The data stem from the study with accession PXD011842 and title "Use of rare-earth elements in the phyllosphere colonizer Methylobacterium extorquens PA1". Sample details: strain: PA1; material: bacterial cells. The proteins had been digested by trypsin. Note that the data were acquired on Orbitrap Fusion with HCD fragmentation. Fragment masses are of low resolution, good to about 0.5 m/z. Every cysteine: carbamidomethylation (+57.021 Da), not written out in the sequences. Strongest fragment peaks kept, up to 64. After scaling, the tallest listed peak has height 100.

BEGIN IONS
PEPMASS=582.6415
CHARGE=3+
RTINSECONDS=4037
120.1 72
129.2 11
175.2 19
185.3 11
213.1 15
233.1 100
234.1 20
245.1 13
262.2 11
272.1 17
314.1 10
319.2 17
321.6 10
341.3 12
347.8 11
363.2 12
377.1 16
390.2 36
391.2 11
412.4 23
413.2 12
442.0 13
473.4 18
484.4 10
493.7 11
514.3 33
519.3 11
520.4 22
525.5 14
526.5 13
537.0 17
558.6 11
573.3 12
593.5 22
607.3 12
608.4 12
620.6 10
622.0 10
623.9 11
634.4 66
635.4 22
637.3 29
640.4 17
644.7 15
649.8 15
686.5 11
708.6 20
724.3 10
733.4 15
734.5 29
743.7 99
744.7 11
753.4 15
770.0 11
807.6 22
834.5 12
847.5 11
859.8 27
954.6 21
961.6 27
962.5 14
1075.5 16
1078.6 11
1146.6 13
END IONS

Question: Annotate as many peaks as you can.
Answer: 175.2 -> y_1 | 262.2 -> y_2 | 319.2 -> y_3 | 390.2 -> y_4 | 519.3 -> y_5 | 634.4 -> y_6 | 733.4 -> y_7 | 961.6 -> y_9 | 637.3 -> y_12 2+ | 743.7 -> y_14 2+ | 473.4 -> b_4 | 442.0 -> b_8-H2O 2+ | 233.1 -> a_2 | 573.3 -> y_11 2+ or a_5 | 120.1 -> imm(F) | 391.2 -> y_4 isotope | 635.4 -> y_6 isotope | 962.5 -> y_9 isotope

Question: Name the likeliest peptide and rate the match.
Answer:
  FLPDKAIDLVDEAGSR [firm]

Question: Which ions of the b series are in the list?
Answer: b4.

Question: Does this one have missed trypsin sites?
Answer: Missed cleavages: 1; C-terminal to K5.

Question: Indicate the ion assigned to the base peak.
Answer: The peak at m/z 233.1 is the ion a_2, which here means the first 2 residues (FL), charge 1+, minus CO.

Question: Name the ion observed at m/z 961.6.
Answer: You are looking at y_9 at m/z 961.6, which corresponds to the last 9 residues (DLVDEAGSR), charge 1+.